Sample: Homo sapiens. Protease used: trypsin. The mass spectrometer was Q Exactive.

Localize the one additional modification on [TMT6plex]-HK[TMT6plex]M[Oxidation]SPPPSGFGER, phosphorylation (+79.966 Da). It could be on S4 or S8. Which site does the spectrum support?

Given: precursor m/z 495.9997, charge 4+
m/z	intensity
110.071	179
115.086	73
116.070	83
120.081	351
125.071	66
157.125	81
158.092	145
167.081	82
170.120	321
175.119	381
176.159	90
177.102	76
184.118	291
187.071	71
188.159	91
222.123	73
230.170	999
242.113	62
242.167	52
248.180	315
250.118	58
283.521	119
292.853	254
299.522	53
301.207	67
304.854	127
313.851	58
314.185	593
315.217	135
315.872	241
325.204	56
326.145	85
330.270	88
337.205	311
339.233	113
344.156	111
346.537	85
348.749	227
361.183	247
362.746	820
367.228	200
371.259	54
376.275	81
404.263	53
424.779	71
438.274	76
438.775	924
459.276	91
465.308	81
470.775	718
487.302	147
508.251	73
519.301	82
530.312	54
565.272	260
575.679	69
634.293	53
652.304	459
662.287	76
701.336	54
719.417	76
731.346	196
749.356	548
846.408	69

On the basis of y6+ at 652.304, y7+ at 749.356 and y8+ at 846.408, the site that fits is S4, not S8. Result: site S4, [TMT6plex]-HK[TMT6plex]M[Oxidation]S[Phospho]PPPSGFGER.

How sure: high, 99%
Explained peaks: 230.170 = intact tag | 362.746 = b2++ | 470.775 = b4-H3PO4++ | 749.356 = y7+ | 652.304 = y6+ | 175.119 = y1+ | 120.081 = imm. F | 184.118 = b1++ | 565.272 = y5+ | 361.183 = y3+ | 367.228 = b1+ | 731.346 = y7-H2O+ | 110.071 = imm. H | 158.092 = y1-NH3+ | 339.233 = a1+ | 344.156 = y3-NH3+ | 519.301 = b5-H3PO4++ | 508.251 = y4+ | 187.071 = int(GE) | 846.408 = y8+ | 242.113 = int(PSG) | 634.293 = y6-H2O+ | 242.167 = b2+++